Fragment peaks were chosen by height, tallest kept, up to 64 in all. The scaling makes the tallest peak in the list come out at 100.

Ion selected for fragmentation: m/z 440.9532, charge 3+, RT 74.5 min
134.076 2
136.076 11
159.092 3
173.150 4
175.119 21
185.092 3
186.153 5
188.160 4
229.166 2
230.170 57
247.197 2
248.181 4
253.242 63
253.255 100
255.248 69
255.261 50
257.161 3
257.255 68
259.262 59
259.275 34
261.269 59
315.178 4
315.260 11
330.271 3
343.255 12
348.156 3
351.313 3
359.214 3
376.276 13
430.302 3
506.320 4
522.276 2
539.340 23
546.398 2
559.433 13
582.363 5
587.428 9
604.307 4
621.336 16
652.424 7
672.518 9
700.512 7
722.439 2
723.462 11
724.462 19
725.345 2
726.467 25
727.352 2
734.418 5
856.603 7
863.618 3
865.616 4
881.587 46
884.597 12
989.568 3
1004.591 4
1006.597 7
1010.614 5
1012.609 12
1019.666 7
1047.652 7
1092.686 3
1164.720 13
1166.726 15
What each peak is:
mz,ion
175.119,y1
621.336,y5
734.418,y6
587.428,b1
700.512,b2
884.597,b4
1047.652,b5
257.161,y2-NH3
604.307,y5-NH3
559.433,a1
672.518,a2
856.603,a4
1019.666,a5
136.076,imm. Y
230.170,tag ion
Interpretation: (+229.16)-K(+229.16)IPSYVR - 90%
Modifications: a TMT 6/10/11-plex tag on the N-terminus and a TMT 6/10/11-plex tag on K1; Calculated monoisotopic mass: 1319.8331 Da; Cleavages seen: 5 of 6; Source protein: E1 ubiquitin-activating enzyme (MGAL_10B049942, A0A8B6GA17); Species: Mytilus galloprovincialis; Observed mass: 1319.838 Da

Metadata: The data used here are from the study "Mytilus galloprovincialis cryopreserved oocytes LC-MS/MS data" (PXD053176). The sample was taken from Mytilus galloprovincialis. Experimental condition: material: oocytes; multiplexed conditions: seawater control, DMSO 1.5 M, ethylene glycol 1.5 M, each cryoprotectant with flash freezing or monitored slow freezing; fraction: 7. Peptides were generated by digestion with trypsin. The experiment used LTQ Orbitrap Elite as its mass spectrometer.